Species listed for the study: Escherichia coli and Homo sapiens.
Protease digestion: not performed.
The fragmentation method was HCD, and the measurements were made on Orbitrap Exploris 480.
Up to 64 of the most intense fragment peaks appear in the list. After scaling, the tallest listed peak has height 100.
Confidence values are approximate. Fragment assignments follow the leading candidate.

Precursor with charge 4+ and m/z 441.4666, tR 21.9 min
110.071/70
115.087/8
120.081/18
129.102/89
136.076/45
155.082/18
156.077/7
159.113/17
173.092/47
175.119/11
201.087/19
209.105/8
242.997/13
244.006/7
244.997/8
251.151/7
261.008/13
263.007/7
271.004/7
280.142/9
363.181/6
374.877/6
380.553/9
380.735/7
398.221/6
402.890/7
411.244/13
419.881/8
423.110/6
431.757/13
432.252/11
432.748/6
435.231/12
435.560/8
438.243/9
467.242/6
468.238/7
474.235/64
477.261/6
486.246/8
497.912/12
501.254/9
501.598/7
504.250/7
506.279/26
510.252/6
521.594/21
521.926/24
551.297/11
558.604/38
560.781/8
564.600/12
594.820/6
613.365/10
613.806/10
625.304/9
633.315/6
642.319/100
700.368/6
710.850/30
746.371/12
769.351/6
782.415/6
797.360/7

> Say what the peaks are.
[(769.351, "y5"), (613.806, "y9(2+)"), (642.319, "y10(2+)"), (710.850, "y11(2+)"), (474.235, "y11(3+)"), (746.371, "y12(2+)"), (497.912, "y12(3+)"), (521.594, "y13(3+)"), (564.600, "y14(3+)"), (201.087, "b2"), (633.315, "y10-H2O(2+)"), (173.092, "a2"), (209.105, "internal-AH"), (280.142, "internal-AAH"), (110.071, "immonium H"), (136.076, "immonium Y"), (521.926, "y13(3+) isotope")]

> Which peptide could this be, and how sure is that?
AEAAHGTVTRHYRMY (prob. 99%)

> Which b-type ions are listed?
b2.